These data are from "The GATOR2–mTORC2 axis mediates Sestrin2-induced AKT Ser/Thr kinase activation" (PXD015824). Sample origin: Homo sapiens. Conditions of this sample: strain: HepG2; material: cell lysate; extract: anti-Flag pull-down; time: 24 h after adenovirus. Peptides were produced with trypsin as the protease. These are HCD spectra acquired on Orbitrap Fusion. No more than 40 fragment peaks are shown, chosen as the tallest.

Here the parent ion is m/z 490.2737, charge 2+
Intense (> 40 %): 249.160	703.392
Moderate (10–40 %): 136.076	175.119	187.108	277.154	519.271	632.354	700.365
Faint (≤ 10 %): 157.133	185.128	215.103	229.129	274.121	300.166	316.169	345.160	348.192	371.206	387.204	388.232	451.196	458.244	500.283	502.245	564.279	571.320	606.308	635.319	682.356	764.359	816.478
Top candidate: YIAIMAAAR, 99%
Modified residues: none
Calculated monoisotopic mass: 978.5321 Da
Precursor mass error: +0.8 ppm
Explained intensity: 84%
Bonds covered: 6 of 8
Specificity: one end was not made by the enzyme
Order taken from the database: none
Labelled peaks:
175.119 → y1
388.232 → y4
519.271 → y5
632.354 → y6
703.392 → y7
816.478 → y8
277.154 → b2
348.192 → b3
229.129 → y2-17
300.166 → y3-17
371.206 → y4-17
502.245 → y5-17
249.160 → a2
157.133 → internal-IA-28
185.128 → internal-IA
274.121 → internal-MAA
316.169 → internal-AIM
345.160 → internal-MAAA
387.204 → internal-AIMA
136.076 → imm Y